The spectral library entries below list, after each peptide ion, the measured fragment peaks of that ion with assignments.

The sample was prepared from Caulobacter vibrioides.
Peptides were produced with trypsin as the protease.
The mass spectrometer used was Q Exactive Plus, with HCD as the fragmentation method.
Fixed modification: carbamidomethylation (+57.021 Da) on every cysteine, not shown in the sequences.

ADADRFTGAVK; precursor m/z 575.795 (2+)
	81.41 (Intensität 61)
	84.08 (Intensität 848) (imm K-NH3)
	86.10 (Intensität 117)
	87.08 (Intensität 64)
	101.07 (Intensität 81)
	110.07 (Intensität 211)
	112.09 (Intensität 108) (imm R-NH3)
	120.08 (Intensität 107) (imm F)
	129.10 (Intensität 873) (y1-H2O+)
	130.09 (Intensität 755) (y1-NH3+)
	136.08 (Intensität 311)
	141.10 (Intensität 88)
	147.11 (Intensität 999) (y1+)
	159.08 (Intensität 86) (a2+)
	169.10 (Intensität 94)
	175.12 (Intensität 233)
	187.07 (Intensität 125) (b2+)
	212.10 (Intensität 76)
	246.18 (Intensität 123) (y2+)
	268.60 (Intensität 68)
	277.16 (Intensität 92)
	389.19 (Intensität 78) (b7++)
	408.69 (Intensität 72) (b8-H2O++)
	482.76 (Intensität 362) (y9++)
	555.58 (Intensität 72)
	557.28 (Intensität 79)
	615.72 (Intensität 75)
	719.36 (Intensität 77)
	762.39 (Intensität 76)
	790.41 (Intensität 111)
	834.36 (Intensität 266) (b8+)
	877.41 (Intensität 312) (a9+)
	905.41 (Intensität 573) (b9+)
	976.48 (Intensität 354)
	1004.49 (Intensität 97) (b10+)
	1128.68 (Intensität 81)
Estimated confidence: 98%

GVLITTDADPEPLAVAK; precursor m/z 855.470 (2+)
	129.10 (Intensität 125) (a2+)
	130.09 (Intensität 33) (y1-NH3+)
	147.11 (Intensität 56) (y1+)
	157.10 (Intensität 231) (b2+)
	175.11 (Intensität 16) (internal TT-CO)
	183.15 (Intensität 13) (internal PL-CO)
	185.09 (Intensität 19) (internal TT-H2O)
	187.14 (Intensität 25) (internal IT-CO)
	197.13 (Intensität 13) (internal IT-H2O)
	199.18 (Intensität 137) (internal LI-CO)
	200.14 (Intensität 17) (y2-H2O+)
	203.10 (Intensität 31) (internal TT)
	211.14 (Intensität 16) (internal PL)
	213.12 (Intensität 15)
	213.16 (Intensität 15) (internal VL)
	215.14 (Intensität 80) (internal IT)
	217.08 (Intensität 21) (internal TD)
	218.15 (Intensität 136) (y2+)
	225.16 (Intensität 179)
	227.10 (Intensität 50) (internal PE)
	227.18 (Intensität 68) (internal LI)
	240.13 (Intensität 14)
	258.14 (Intensität 94)
	270.18 (Intensität 999) (b3+)
	282.18 (Intensität 57) (internal PLA)
	298.18 (Intensität 19)
	300.12 (Intensität 16) (internal TTD-H2O)
	302.10 (Intensität 11) (internal DAD)
	310.21 (Intensität 22) (internal LIT-H2O)
	317.22 (Intensität 83) (y3+)
	318.13 (Intensität 29) (internal TTD)
	324.15 (Intensität 34) (internal PEP)
	326.21 (Intensität 33)
	328.22 (Intensität 51) (internal LIT)
	338.24 (Intensität 14)
	341.18 (Intensität 31)
	343.23 (Intensität 30)
	353.22 (Intensität 32)
	353.25 (Intensität 24)
	355.27 (Intensität 76) (a4+)
	371.23 (Intensität 116) (y4-NH3+)
	381.25 (Intensität 69) (internal PLAV)
	383.27 (Intensität 97) (b4+)
	388.25 (Intensität 85) (y4+)
	389.17 (Intensität 19) (internal TTDA)
	397.21 (Intensität 13)
	403.15 (Intensität 31) (internal TDAD)
	409.24 (Intensität 21)
	412.75 (Intensität 13) (y8++)
	431.21 (Intensität 20) (internal ITTD)
	437.24 (Intensität 45) (internal PEPL)
	439.29 (Intensität 16)
	452.29 (Intensität 44) (internal PLAVA)
	454.26 (Intensität 54)
	456.32 (Intensität 34) (a5+)
	466.30 (Intensität 17) (b5-H2O+)
	468.17 (Intensität 14)
	472.28 (Intensität 18)
	480.28 (Intensität 14)
	484.31 (Intensität 67) (b5+)
	486.18 (Intensität 23)
	496.28 (Intensität 12)
	501.34 (Intensität 12) (y5+)
	504.19 (Intensität 54)
	508.28 (Intensität 82) (internal PEPLA)
	526.28 (Intensität 13)
	549.34 (Intensität 13)
	567.35 (Intensität 26) (b6-H2O+)
	579.34 (Intensität 14)
	585.36 (Intensität 12) (b6+)
	598.39 (Intensität 326) (y6+)
	607.34 (Intensität 90) (internal PEPLAV)
	617.28 (Intensität 21)
	623.30 (Intensität 27)
	629.24 (Intensität 14)
	640.33 (Intensität 15)
	646.33 (Intensität 26)
	658.34 (Intensität 12)
	678.38 (Intensität 49)
	694.34 (Intensität 16)
	722.37 (Intensität 18)
	727.43 (Intensität 16) (y7+)
	730.29 (Intensität 18)
	793.41 (Intensität 30)
	809.36 (Intensität 14)
	824.49 (Intensität 835) (y8+)
	908.44 (Intensität 20)
	910.41 (Intensität 17)
	939.51 (Intensität 141) (y9+)
	1009.49 (Intensität 20)
	1010.55 (Intensität 148) (y10+)
	1110.52 (Intensität 24)
	1125.58 (Intensität 146) (y11+)
	1208.62 (Intensität 13) (y12-H2O+)
	1226.62 (Intensität 229) (y12+)
	1291.66 (Intensität 20)
	1309.65 (Intensität 18) (y13-H2O+)
	1327.67 (Intensität 412) (y13+)
	1440.75 (Intensität 65) (y14+)
Estimated confidence: 99%

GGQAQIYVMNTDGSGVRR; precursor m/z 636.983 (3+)
	132.08 (Intensität 137)
	133.06 (Intensität 30)
	136.08 (Intensität 126) (imm Y)
	141.07 (Intensität 22)
	147.11 (Intensität 25)
	155.08 (Intensität 33)
	175.09 (Intensität 117)
	175.12 (Intensität 260) (y1+)
	183.08 (Intensität 83)
	186.09 (Intensität 94) (internal GQ)
	187.14 (Intensität 42)
	197.13 (Intensität 31)
	198.09 (Intensität 22)
	200.10 (Intensität 194) (internal QA)
	203.08 (Intensität 166)
	209.14 (Intensität 191)
	214.15 (Intensität 92) (internal QI-CO)
	215.11 (Intensität 82) (a3+)
	215.14 (Intensität 24)
	218.15 (Intensität 27)
	228.84 (Intensität 29)
	235.14 (Intensität 77) (internal YV-CO)
	237.13 (Intensität 153)
	242.15 (Intensität 25) (internal QI)
	243.11 (Intensität 533) (b3+)
	243.13 (Intensität 26)
	249.16 (Intensität 68) (internal IY-CO)
	263.14 (Intensität 92) (internal YV)
	269.12 (Intensität 145)
	277.15 (Intensität 41) (internal IY)
	286.15 (Intensität 69) (a4+)
	296.13 (Intensität 27) (b4-H2O+)
	297.12 (Intensität 35) (b4-NH3+)
	311.13 (Intensität 90)
	311.17 (Intensität 35)
	313.19 (Intensität 40) (internal AQI)
	314.15 (Intensität 246) (b4+)
	316.19 (Intensität 273) (y6++)
	331.17 (Intensität 32)
	344.18 (Intensität 29)
	354.14 (Intensität 21)
	376.22 (Intensität 41) (internal IYV)
	380.16 (Intensität 39)
	396.23 (Intensität 20)
	415.71 (Intensität 81) (y8-NH3++)
	424.22 (Intensität 20) (y8++)
	425.18 (Intensität 71) (b5-NH3+)
	457.25 (Intensität 26)
	462.17 (Intensität 26) (internal MNTD)
	472.25 (Intensität 93)
	476.26 (Intensität 22)
	478.73 (Intensität 32)
	481.24 (Intensität 73) (y9++)
	487.25 (Intensität 22)
	516.29 (Intensität 69)
	527.27 (Intensität 24)
	528.80 (Intensität 37)
	535.77 (Intensität 104)
	538.26 (Intensität 25) (b6-NH3+)
	546.76 (Intensität 185) (y10++)
	564.31 (Intensität 38)
	592.97 (Intensität 41)
	596.30 (Intensität 282) (y11++)
	601.30 (Intensität 34)
	601.79 (Intensität 37)
	614.34 (Intensität 39) (y6-NH3+)
	617.30 (Intensität 67)
	619.31 (Intensität 22)
	631.36 (Intensität 393) (y6+)
	653.34 (Intensität 22)
	654.35 (Intensität 32)
	669.32 (Intensität 33) (y12-NH3++)
	677.83 (Intensität 999) (y12++)
	707.37 (Intensität 29)
	725.86 (Intensität 31) (y13-NH3++)
	734.37 (Intensität 546) (y13++)
	734.87 (Intensität 550) (y13++ isotope)
	754.40 (Intensität 36)
	755.39 (Intensität 26)
	781.38 (Intensität 23)
	789.40 (Intensität 87) (y14-H2O++)
	789.89 (Intensität 223) (y14-NH3++)
	798.40 (Intensität 413) (y14++)
	816.40 (Intensität 75)
	830.41 (Intensität 92) (y8-NH3+)
	833.92 (Intensität 519) (y15++)
	870.42 (Intensität 34)
	898.44 (Intensität 28)
	940.45 (Intensität 25)
	941.50 (Intensität 90)
	944.44 (Intensität 60)
	956.45 (Intensität 29)
	957.45 (Intensität 175)
	1037.61 (Intensität 118)
	1038.60 (Intensität 40)
	1070.55 (Intensität 62)
	1075.50 (Intensität 90) (y10-NH3+)
	1092.54 (Intensität 27)
	1136.67 (Intensität 27)
	1174.57 (Intensität 30) (y11-NH3+)
Estimated confidence: 99%

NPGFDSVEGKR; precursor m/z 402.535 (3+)
	84.05 (Intensität 265) (imm E-H2O)
	84.08 (Intensität 695) (imm K-NH3)
	86.10 (Intensität 587)
	87.06 (Intensität 288) (a1+)
	102.06 (Intensität 597) (imm E)
	104.05 (Intensität 116)
	110.07 (Intensität 150)
	120.08 (Intensität 383) (imm F)
	129.02 (Intensität 158)
	129.10 (Intensität 891)
	130.09 (Intensität 93)
	136.08 (Intensität 76)
	147.11 (Intensität 256)
	155.08 (Intensität 127)
	157.01 (Intensität 351)
	159.11 (Intensität 246)
	167.06 (Intensität 89)
	175.12 (Intensität 529) (y1+)
	177.10 (Intensität 341)
	180.62 (Intensität 467) (y3++)
	185.08 (Intensität 502)
	195.08 (Intensität 110) (b2-NH3+)
	201.12 (Intensität 244)
	204.64 (Intensität 73)
	222.64 (Intensität 87)
	225.04 (Intensität 133)
	236.14 (Intensität 315) (y4-H2O++)
	239.09 (Intensität 365)
	248.16 (Intensität 282)
	259.16 (Intensität 128)
	260.14 (Intensität 78)
	295.10 (Intensität 335)
	296.10 (Intensität 88)
	312.13 (Intensität 630)
	335.50 (Intensität 110)
	338.19 (Intensität 351) (y6++)
	360.23 (Intensität 664) (y3+)
	364.52 (Intensität 101) (y10+++)
	364.86 (Intensität 92)
	367.85 (Intensität 124)
	391.18 (Intensität 264)
	395.71 (Intensität 284) (y7++)
	444.28 (Intensität 95)
	471.27 (Intensität 145) (y4-H2O+)
	489.28 (Intensität 999) (y4+)
	497.75 (Intensität 292) (y9++)
	502.74 (Intensität 284)
	675.38 (Intensität 150) (y6+)
	790.41 (Intensität 243) (y7+)
Estimated confidence: 99%